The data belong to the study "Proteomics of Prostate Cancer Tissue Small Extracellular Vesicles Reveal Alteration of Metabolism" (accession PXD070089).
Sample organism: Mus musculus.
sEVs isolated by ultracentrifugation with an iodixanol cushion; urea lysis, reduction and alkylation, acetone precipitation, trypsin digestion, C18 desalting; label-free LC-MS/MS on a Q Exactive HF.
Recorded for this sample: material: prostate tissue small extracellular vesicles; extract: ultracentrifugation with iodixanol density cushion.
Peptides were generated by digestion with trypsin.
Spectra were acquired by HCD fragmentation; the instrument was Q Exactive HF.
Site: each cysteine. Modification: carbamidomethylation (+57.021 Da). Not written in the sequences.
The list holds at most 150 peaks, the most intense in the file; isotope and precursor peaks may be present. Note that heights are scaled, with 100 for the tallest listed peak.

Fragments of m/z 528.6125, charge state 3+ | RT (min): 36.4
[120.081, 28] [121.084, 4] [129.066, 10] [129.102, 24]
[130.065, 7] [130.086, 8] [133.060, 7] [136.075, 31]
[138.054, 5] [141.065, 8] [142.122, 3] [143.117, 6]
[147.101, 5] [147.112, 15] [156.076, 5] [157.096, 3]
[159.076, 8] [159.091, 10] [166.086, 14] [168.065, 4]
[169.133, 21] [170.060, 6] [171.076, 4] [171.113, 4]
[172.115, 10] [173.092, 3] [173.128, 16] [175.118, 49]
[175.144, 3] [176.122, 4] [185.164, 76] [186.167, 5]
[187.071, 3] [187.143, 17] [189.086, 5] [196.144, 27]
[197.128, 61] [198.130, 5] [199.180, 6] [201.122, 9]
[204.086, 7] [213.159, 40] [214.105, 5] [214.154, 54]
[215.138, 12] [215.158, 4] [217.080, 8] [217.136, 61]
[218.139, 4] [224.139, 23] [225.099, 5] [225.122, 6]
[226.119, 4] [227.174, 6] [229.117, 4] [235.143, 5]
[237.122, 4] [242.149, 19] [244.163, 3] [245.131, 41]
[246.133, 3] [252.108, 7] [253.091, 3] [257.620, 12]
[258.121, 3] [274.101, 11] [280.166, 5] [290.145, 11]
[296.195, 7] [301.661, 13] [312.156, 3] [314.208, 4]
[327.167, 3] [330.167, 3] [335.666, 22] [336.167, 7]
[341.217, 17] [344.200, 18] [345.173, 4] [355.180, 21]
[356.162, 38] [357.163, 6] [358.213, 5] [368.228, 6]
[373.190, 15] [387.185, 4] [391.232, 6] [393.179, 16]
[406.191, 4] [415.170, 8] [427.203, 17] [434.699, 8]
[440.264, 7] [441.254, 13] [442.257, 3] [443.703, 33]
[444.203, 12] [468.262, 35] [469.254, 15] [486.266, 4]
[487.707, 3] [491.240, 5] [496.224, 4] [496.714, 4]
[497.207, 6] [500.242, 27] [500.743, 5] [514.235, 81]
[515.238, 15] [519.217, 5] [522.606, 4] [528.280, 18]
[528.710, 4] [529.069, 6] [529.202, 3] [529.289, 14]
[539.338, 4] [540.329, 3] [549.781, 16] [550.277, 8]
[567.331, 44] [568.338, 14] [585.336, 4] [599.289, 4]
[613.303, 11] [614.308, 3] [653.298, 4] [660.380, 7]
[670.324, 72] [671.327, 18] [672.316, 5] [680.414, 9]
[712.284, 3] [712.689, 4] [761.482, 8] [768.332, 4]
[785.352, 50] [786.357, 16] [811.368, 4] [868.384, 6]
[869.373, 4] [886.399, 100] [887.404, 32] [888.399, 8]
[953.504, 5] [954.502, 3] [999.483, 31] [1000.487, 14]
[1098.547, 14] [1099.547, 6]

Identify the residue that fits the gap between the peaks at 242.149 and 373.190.
Observed difference: 131.041. Matching residue: methionine (M). Residue mass: 131.040.

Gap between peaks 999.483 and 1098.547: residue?
The gap is 99.064, which matches valine (V), residue mass 99.068.

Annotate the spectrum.
175.118 -> y1 +R; 290.145 -> y2 +D; 427.203 -> y3 +H; 214.105 -> y3^2; 514.235 -> y4 +S; 257.620 -> y4^2; 613.303 -> y5 +V; 670.324 -> y6 +G; 335.666 -> y6^2; 785.352 -> y7 +D; 393.179 -> y7^2; 886.399 -> y8 +T; 443.703 -> y8^2; 999.483 -> y9 +I; 500.242 -> y9^2; 1098.547 -> y10 +V; 549.781 -> y10^2; 242.149 -> b2 +QL; 373.190 -> b3 +M; 585.336 -> b5 +IV; 496.224 -> y4-H2O; 497.207 -> y4-NH3; 653.298 -> y6-NH3; 868.384 -> y8-H2O; 869.373 -> y8-NH3; 434.699 -> y8-H2O^2; 491.240 -> y9-H2O^2; 224.139 -> b2-H2O; 225.122 -> b2-NH3; 355.180 -> b3-H2O; 356.162 -> b3-NH3; 468.262 -> b4-H2O; 567.331 -> b5-H2O; 680.414 -> b6-H2O; 953.504 -> b9-H2O; 214.154 -> a2; 522.606 -> precursor-H2O^3; 129.102 -> internal-GV-CO; 157.096 -> internal-GV; 185.164 -> internal-IV-CO; 187.143 -> internal-IT-CO; 189.086 -> internal-TD-CO; 197.128 -> internal-IT-H2O; 213.159 -> internal-IV; 215.138 -> internal-IT; 217.080 -> internal-TD; 217.136 -> internal-LM-CO; 225.099 -> internal-SH; 245.131 -> internal-LM; 253.091 -> internal-HD; 274.101 -> internal-TDG; 296.195 -> internal-VIT-H2O; 312.156 -> internal-ITD-H2O; 314.208 -> internal-VIT; 330.167 -> internal-ITD; 344.200 -> internal-MIV; 358.213 -> internal-LMI; 387.185 -> internal-ITDG; 176.122 -> y1 isotope; 186.167 -> internal-IV-CO isotope; 198.130 -> internal-IT-H2O isotope; 215.158 -> a2 isotope; 218.139 -> internal-LM-CO isotope; 246.133 -> internal-LM isotope; 258.121 -> y4^2 isotope; 336.167 -> y6^2 isotope; 357.163 -> b3-NH3 isotope; 444.203 -> y8^2 isotope; 500.743 -> y9^2 isotope; 515.238 -> y4 isotope; 568.338 -> b5-H2O isotope; 614.308 -> y5 isotope; 671.327 -> y6 isotope; 786.357 -> y7 isotope; 887.404 -> y8 isotope; 954.502 -> b9-H2O isotope; 1000.487 -> y9 isotope; 1099.547 -> y10 isotope

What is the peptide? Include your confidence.
QLMIVITDGVSHDR (prob. 0.99)

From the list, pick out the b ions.
b2, b3 and b5.

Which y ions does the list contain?
y1, y2, y3, y4, y5, y6, y7, y8, y9 and y10.

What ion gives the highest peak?
The signal at m/z 886.399 is annotated y8: the last 8 residues (TDGVSHDR), charge 1+.

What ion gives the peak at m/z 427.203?
m/z 427.203 is labelled y3, which refers to the last 3 residues (HDR), charge 1+.